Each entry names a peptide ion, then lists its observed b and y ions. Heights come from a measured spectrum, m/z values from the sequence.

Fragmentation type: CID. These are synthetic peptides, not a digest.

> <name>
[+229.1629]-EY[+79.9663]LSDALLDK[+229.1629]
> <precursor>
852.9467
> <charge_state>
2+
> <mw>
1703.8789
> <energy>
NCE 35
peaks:
359.21:8 (b1)
376.28:62 (y1)
491.30:18 (y2)
602.24:9 (b2)
604.39:21 (y3)
673.84:1 (y9 2+)
715.33:12 (b3)
717.47:14 (y4)
788.51:94 (y5)
802.36:3 (b4)
903.53:9 (y6)
917.39:100 (b5)
988.42:16 (b6)
990.57:17 (y7)
1101.51:24 (b7)
1103.65:9 (y8)
1214.59:20 (b8)
1329.62:79 (b9)
1346.68:7 (y9)

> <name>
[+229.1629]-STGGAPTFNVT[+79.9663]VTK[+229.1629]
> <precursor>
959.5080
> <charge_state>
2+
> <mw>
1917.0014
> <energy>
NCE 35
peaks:
317.20:2 (b1)
376.28:46 (y1)
418.25:3 (b2)
475.27:6 (b3)
477.32:14 (y2)
532.29:12 (b4)
559.30:8 (y7 2+)
576.39:22 (y3)
603.33:21 (b5)
609.82:4 (y8 2+)
658.35:8 (y9 2+)
693.87:8 (y10 2+)
700.38:6 (b6)
750.89:2 (y12 2+)
757.41:5 (y4)
801.43:6 (b7)
856.47:100 (y5)
948.50:5 (b8)
970.52:2 (y6)
1062.54:7 (b9)
1117.59:2 (y7)
1161.61:9 (b10)
1218.63:14 (y8)
1315.69:8 (y9)
1443.74:3 (y11)
1500.77:2 (y12)
1542.74:7 (b13)

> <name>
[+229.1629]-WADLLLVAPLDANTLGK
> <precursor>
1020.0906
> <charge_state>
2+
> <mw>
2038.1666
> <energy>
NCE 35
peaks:
317.22:1 (y3)
416.25:2 (b1)
418.27:2 (y4)
487.29:14 (b2)
532.31:7 (y5)
602.31:68 (b3)
603.35:30 (y6)
606.35:3 (y12 2+)
662.90:1 (y13 2+)
715.40:25 (b4)
718.37:6 (y7)
719.44:1 (y14 2+)
828.48:64 (b5)
831.46:2 (y8)
928.51:53 (y9)
941.57:100 (b6)
999.55:43 (y10)
1040.63:98 (b7)
1098.62:19 (y11)
1111.67:98 (b8)
1208.72:3 (b9)
1211.70:20 (y12)
1321.81:8 (b10)
1324.78:8 (y13)
1436.84:20 (b11)
1437.87:33 (y14)
1507.87:2 (b12)
1552.89:5 (y15)
1623.93:4 (y16)
1836.05:1 (b15)

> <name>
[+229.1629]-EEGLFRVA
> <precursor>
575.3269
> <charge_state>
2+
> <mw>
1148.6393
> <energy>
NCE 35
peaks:
189.12:1 (y2)
331.70:5 (y6 2+)
345.22:1 (y3)
359.21:11 (b1)
481.27:100 (b6 2+)
488.26:19 (b2)
492.29:3 (y4)
530.80:11 (b7 2+)
545.28:11 (b3)
605.38:2 (y5)
658.36:37 (b4)
662.40:23 (y6)
791.44:13 (y7)
805.43:14 (b5)

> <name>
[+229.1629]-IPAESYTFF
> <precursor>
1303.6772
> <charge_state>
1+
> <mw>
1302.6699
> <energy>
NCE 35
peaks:
440.31:2 (b2)
511.34:9 (b3)
640.39:38 (b4)
664.30:1 (y5)
727.42:31 (b5)
890.48:56 (b6)
961.43:100 (y8)
991.53:85 (b7)
1138.60:96 (b8)

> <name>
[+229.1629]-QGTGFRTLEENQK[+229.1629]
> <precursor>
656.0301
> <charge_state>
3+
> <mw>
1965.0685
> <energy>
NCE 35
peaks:
358.23:12 (b1)
376.28:19 (y1)
415.25:3 (b2)
438.75:15 (b6 2+)
489.27:6 (b7 2+)
504.33:11 (y2)
516.30:7 (b3)
545.81:5 (b8 2+)
573.32:9 (b4)
610.34:47 (b9 2+)
618.38:34 (y3)
623.85:4 (y8 2+)
674.86:29 (b10 2+)
697.39:2 (y9 2+)
720.39:12 (b5)
725.90:12 (y10 2+)
731.88:10 (b11 2+)
747.42:36 (y4)
776.42:8 (y11 2+)
795.91:25 (b12 2+)
804.93:100 (y12 2+)
876.49:17 (b6)
989.55:8 (y6)
1090.62:9 (b8)
1219.66:2 (b9)
1348.71:2 (b10)
1462.75:1 (b11)

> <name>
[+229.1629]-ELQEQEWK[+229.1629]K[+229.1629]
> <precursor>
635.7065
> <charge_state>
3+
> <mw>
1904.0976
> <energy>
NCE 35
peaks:
188.64:1 (y1 2+)
359.21:29 (b1)
367.27:7 (y2 2+)
376.28:31 (y1)
460.31:100 (y3 2+)
472.30:19 (b2)
524.83:14 (y4 2+)
588.86:39 (y5 2+)
600.36:23 (b3)
653.38:9 (y6 2+)
717.41:16 (y7 2+)
729.40:38 (b4)
733.53:13 (y2)
765.42:51 (b8 2+)
773.95:40 (y8 2+)
857.46:17 (b5)
919.61:10 (y3)
986.50:37 (b6)
1048.66:4 (y4)
1172.58:6 (b7)
1176.71:2 (y5)
1305.76:1 (y6)

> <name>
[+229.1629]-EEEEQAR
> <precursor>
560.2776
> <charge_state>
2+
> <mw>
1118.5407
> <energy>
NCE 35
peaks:
175.12:43 (y1)
246.16:10 (y2)
316.65:3 (y5 2+)
359.21:36 (b1)
374.21:36 (y3)
488.26:62 (b2)
503.26:72 (y4)
617.30:100 (b3)
632.30:21 (y5)
746.34:78 (b4)
761.34:34 (y6)
874.40:62 (b5)
945.44:60 (b6)

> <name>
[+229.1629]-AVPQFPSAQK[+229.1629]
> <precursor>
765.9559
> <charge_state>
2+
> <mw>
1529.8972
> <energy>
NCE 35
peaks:
301.21:21 (b1)
376.28:4 (y1)
400.28:39 (b2)
453.77:1 (y6 2+)
504.33:4 (y2)
566.32:4 (y8 2+)
575.37:2 (y3)
615.86:4 (y9 2+)
625.39:7 (b4)
662.40:2 (y4)
759.46:19 (y5)
772.46:4 (b5)
906.52:10 (y6)
1027.58:2 (b8)
1034.58:2 (y7)
1131.64:100 (y8)
1155.64:3 (b9)
1230.70:6 (y9)

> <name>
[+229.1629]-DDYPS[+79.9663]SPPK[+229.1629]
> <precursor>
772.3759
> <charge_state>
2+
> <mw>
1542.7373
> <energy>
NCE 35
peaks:
329.21:1 (y4 2+)
345.20:19 (b1)
376.28:26 (y1)
412.71:2 (y5 2+)
460.22:100 (b2)
461.24:10 (y6 2+)
473.33:17 (y2)
542.77:5 (y7 2+)
570.38:64 (y3)
600.28:8 (y8 2+)
623.29:98 (b3)
657.41:67 (y4)
720.34:12 (b4)
824.41:32 (y5)
887.34:4 (b5)
921.46:23 (y6)
974.37:8 (b6)
1071.42:5 (b7)
1084.53:24 (y7)
1168.48:4 (b8)
1199.55:5 (y8)

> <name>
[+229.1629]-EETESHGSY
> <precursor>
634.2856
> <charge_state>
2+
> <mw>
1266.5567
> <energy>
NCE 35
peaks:
326.13:1 (y3)
359.21:3 (b1)
463.19:26 (y4)
471.72:34 (b6 2+)
488.26:5 (b2)
500.23:64 (b7 2+)
543.75:100 (b8 2+)
550.23:14 (y5)
589.30:7 (b3)
718.35:28 (b4)
780.32:2 (y7)
805.38:34 (b5)
909.36:1 (y8)
942.44:8 (b6)